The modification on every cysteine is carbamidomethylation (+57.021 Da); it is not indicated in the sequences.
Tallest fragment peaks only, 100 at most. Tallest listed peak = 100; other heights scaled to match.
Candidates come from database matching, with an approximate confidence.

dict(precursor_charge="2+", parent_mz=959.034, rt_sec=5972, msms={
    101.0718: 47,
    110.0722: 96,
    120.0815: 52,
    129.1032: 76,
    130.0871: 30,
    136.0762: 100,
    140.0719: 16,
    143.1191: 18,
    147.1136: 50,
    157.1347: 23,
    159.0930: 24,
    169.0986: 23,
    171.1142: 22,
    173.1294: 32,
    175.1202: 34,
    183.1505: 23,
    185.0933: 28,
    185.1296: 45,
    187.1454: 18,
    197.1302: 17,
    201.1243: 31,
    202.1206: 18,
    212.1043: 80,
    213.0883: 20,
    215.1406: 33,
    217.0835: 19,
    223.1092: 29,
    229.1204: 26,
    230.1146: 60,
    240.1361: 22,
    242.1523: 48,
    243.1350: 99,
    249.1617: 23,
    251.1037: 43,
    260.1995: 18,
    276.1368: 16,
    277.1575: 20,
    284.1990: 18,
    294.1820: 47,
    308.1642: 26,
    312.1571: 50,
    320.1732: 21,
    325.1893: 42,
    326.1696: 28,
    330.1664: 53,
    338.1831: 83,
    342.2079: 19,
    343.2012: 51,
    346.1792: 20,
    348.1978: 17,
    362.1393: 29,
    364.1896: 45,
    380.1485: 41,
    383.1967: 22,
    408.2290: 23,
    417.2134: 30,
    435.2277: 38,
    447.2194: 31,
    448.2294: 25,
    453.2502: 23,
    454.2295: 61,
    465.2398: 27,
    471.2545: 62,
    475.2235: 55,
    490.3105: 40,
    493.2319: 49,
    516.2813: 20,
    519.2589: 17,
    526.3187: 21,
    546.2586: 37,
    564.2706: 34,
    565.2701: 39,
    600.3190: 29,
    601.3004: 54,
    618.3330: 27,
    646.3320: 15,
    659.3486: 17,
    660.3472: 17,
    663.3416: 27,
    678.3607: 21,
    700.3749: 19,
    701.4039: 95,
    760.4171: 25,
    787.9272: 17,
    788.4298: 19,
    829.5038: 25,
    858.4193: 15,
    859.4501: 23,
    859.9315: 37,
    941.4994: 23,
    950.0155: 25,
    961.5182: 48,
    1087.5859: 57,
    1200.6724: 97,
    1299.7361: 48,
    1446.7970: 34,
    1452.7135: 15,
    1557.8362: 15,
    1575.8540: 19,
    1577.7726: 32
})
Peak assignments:
  147.11 y1+ +K
  294.18 y2+ +F
  490.31 y4+ +PV
  701.40 y6+ +PN
  829.50 y7+ +K
  1087.59 y9+ +EE
  1200.67 y10+ +I
  1299.74 y11+ +V
  1446.80 y12+ +F
  787.93 y13++ +Q
  230.11 b2+ +QT
  343.20 b3+ +I
  471.25 b4+ +Q
  618.33 b5+ +F
  129.10 y1-H2O+
  130.09 y1-NH3+
  277.16 y2-NH3+
  1557.84 y13-NH3+
  212.10 b2-H2O+
  213.09 b2-NH3+
  325.19 b3-H2O+
  326.17 b3-NH3+
  453.25 b4-H2O+
  454.23 b4-NH3+
  600.32 b5-H2O+
  601.30 b5-NH3+
  700.37 b6-NH3+
  941.50 b8-H2O+
  101.07 a1+
  202.12 a2+
  950.02 prec-H2O++
  408.23 int(PNPV)
  120.08 immonium F
  788.43 y13++ M+1
Peptide: QTIQFVIEEKPNPVFK
Chance of being right: 0.99
Close rivals: none
PTMs: none; Chemical formula: C90H141N21O25; Explained intensity: 40%; From protein: Type II HSP40 co-chaperone (SIS1, Q59V92); Position in protein: 238-253; Precursor neutral mass: 1916.053 Da; Stretches of unproven order: Q1-T2, P11-N12, P13-V14

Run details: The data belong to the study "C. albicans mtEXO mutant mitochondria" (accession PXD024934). Material from Candida albicans was analysed. Recorded for this sample: material: isolated mitochondria; extract: FASP trypsin digest. Peptides were generated by digestion with trypsin. Fragmentation: HCD; instrument: LTQ Orbitrap Elite.